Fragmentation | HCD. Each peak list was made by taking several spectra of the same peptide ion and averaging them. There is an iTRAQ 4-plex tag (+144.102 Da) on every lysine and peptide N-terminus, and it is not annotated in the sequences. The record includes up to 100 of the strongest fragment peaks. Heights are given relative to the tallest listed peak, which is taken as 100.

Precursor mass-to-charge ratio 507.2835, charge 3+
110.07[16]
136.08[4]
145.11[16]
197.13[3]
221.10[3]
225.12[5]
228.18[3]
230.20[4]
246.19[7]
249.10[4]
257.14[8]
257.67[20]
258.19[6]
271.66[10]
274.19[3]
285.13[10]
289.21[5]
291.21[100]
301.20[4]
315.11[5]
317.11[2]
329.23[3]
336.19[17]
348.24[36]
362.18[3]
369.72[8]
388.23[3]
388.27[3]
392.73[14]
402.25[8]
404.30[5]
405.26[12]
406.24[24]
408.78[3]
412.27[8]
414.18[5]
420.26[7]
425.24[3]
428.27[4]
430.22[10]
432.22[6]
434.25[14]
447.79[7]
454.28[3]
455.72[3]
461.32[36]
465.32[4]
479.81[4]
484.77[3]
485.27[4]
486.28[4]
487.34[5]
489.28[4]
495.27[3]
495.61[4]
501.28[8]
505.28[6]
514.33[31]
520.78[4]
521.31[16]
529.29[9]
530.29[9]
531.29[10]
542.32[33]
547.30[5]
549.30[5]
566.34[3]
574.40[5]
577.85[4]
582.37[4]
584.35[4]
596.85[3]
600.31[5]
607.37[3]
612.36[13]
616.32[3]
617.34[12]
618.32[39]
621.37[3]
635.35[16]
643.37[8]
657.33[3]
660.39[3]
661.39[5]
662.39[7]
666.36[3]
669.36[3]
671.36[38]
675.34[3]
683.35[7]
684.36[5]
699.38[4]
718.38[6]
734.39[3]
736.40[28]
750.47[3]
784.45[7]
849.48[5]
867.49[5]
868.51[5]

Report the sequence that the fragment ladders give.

From precursor m/z 507.2835 and charge 3+, the neutral mass comes to 1518.829 Da.

y ions, from the C-terminus, starting at water plus a proton (19.018):
y1 291.21: +272.19 = K(+144.10)
y2 406.24: +115.03 = D
y4 635.35: +229.11 = possibly Q + T (order not shown)
y5 736.40: +101.05 = T
y6 849.48: +113.08 = L/I
Last y -> MH+ (whole peptide): 670.36 = a gap of unknown composition

Reading from the N-terminal end, the b series starts at a proton (1.007):
b1 258.19: +257.18 = L/I with the terminal +144.10
b2 405.26: +147.07 = F
b3 542.32: +137.06 = H
b4 671.36: +129.04 = E
b5 784.45: +113.09 = L/I

These steps get as far as LFHELT[gap 229.11]DK, leaving the gaps open. Leu and Ile weigh the same, so both are written L.

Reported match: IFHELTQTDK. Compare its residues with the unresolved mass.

- QT: calculated 229.106, observed 229.11
Its calculated mass is 1518.829 Da, and the precursor gives 1518.829.

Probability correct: 99%
What each peak is:
- 110.07: H immonium
- 145.11: intact tag
- 230.20: a1
- 257.14: internal-FH-CO
- 258.19: b1
- 271.66: b3++
- 274.19: y1-NH3
- 285.13: internal-FH
- 291.21: y1
- 336.19: b4++
- 388.23: y2-H2O
- 392.73: b5++
- 405.26: b2
- 406.24: y2
- 414.18: internal-FHE
- 425.24: y6++
- 434.25: b6-H2O++
- 489.28: y3-H2O
- 501.28: precursor-H2O+++
- 514.33: a3
- 542.32: b3
- 617.34: y4-H2O
- 618.32: y4-NH3
- 635.35: y4
- 643.37: a4
- 671.36: b4
- 718.38: y5-H2O
- 736.40: y5
- 784.45: b5
- 849.48: y6
- 867.49: b6-H2O